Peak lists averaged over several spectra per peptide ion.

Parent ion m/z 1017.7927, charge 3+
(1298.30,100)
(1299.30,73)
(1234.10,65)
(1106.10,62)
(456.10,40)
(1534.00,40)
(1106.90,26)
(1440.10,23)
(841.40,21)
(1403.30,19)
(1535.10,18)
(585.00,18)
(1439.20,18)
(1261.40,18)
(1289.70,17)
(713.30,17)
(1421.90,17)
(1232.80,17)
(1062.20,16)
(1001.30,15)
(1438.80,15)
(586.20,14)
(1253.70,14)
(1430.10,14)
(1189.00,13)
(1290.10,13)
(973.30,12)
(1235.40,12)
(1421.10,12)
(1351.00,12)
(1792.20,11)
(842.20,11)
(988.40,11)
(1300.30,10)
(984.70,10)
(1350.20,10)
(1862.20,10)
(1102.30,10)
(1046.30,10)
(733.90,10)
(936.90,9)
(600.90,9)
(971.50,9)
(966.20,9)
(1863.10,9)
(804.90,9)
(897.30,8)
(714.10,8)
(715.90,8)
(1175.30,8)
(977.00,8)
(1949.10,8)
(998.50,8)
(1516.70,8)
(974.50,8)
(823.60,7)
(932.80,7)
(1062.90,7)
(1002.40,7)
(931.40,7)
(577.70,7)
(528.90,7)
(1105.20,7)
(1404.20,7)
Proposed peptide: DQGEVGM(ox)EDEPFALGAEASNFQQEPIAR
Assignment confidence: confident
Not ruled out: none in contention
Mods: oxidation on M7
Calculated monoisotopic mass: 3050.3564 Da
Backbone bonds with an ion: 7 of 27
Protein: Synaptopodin (Synpo, Q9Z327)
Protein's organism: Rattus norvegicus
Order not shown by the fragments: D1-E10, P11-S19, Q23-E24, P25-A27
Fragment assignments: 456.10 [y_4] | 713.30 [y_6] | 841.40 [y_7] | 971.50 [y_8-NH3] | 973.30 [y_18 2+] | 988.40 [y_8] | 1102.30 [y_9] | 1106.10 [b_21 2+] | 1175.30 [a_11] | 1289.70 [b_24-H2O 2+] | 1298.30 [b_24 2+] | 1430.10 [b_27-H2O 2+] | 1439.20 [b_27 2+] | 1516.70 [b_14-H2O]

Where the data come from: Sample source (organism): Rattus norvegicus. Acquired with CID fragmentation. The fragment scans are low resolution (about ±0.5 m/z).